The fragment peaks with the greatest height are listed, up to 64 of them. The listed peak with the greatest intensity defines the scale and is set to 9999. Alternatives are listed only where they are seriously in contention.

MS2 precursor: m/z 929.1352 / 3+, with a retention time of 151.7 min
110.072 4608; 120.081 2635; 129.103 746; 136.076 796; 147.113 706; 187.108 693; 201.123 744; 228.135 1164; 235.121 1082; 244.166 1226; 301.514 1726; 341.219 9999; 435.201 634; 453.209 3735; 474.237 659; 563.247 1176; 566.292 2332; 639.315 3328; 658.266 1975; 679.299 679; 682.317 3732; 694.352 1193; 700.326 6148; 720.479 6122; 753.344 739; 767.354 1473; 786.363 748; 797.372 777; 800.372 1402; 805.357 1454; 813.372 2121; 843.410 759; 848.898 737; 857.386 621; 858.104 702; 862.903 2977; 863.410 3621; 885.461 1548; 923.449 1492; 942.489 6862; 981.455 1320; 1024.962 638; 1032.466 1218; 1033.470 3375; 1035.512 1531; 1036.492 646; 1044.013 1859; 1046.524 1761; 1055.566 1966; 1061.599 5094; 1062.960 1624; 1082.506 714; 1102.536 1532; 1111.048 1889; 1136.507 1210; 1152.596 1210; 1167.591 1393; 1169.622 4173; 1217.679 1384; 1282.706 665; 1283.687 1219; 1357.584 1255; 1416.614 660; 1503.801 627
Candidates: {"DVTHIQFTSW(kyn)PDHGVPEDPHLLLK": "35%"}
Precursor neutral mass: 2784.384 Da
Fragment ions: 110.072 imm(H); 120.081 imm(F); 129.103 y1-H2O; 147.113 y1; 187.108 a2; 435.201 b4-H2O; 453.209 b4; 566.292 b5; 694.352 b6; 720.479 y6; 813.372 b14^2+; 862.903 b15^2+; 863.410 b15^2+ iso1; 1024.962 b18-NH3^2+; 1033.470 b18^2+; 1046.524 y18^2+; 1061.599 y9; 1217.679 y11

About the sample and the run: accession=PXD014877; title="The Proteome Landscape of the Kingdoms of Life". Experimental condition: organism: Gallus gallus; fraction: high-pH fraction 7. The peptides come from proteins digested with trypsin. Peptides were fragmented with HCD and the spectra were recorded on Q Exactive.